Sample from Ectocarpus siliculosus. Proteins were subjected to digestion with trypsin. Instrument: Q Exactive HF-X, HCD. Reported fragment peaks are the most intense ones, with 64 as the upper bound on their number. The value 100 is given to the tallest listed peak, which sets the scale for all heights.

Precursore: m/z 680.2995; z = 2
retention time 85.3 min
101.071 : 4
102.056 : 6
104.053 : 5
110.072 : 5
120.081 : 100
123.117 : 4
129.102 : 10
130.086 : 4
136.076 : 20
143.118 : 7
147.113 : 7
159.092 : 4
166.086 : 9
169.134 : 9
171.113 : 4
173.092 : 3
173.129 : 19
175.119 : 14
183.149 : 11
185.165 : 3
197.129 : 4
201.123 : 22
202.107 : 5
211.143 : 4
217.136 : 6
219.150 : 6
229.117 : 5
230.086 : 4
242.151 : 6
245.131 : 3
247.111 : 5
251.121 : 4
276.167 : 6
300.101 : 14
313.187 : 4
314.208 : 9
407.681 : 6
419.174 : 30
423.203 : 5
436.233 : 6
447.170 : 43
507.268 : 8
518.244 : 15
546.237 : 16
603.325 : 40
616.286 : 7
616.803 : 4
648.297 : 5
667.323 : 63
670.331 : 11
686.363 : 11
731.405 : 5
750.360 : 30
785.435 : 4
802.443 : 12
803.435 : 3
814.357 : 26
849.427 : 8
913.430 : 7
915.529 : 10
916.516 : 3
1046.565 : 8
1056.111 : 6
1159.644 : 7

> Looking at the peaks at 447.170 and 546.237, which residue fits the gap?
The step is 99.067; valine (V) has residue mass 99.068 and matches it.

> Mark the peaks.
175.119 -> y1 | 276.167 -> y2 | 423.203 -> y3 | 667.323 -> y5 | 814.357 -> y6 | 407.681 -> y6(2+) | 913.430 -> y7 | 300.101 -> b3 | 447.170 -> b4 | 546.237 -> b5 | 603.325 -> y5-CH4SO | 750.360 -> y6-CH4SO | 849.427 -> y7-CH4SO | 419.174 -> a4 | 518.244 -> a5 | 648.297 -> parent-CH4SO(2+) | 245.131 -> internal PF | 247.111 -> internal VM[Oxidation] | 101.071 -> imm. Q | 104.053 -> imm. M | 120.081 -> imm. F

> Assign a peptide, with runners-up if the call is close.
{"[Gln->pyro-Glu]-QGMFVM[Oxidation]PFM[Oxidation]TR": "99%"}
Looks chimeric with: TVLMLADQLLSR [z=2] - 201.123 -> b2 | 314.208 -> b3 | 731.405 -> y6 | 802.443 -> y7 | 915.529 -> y8 | 1046.565 -> y9 | 1159.644 -> y10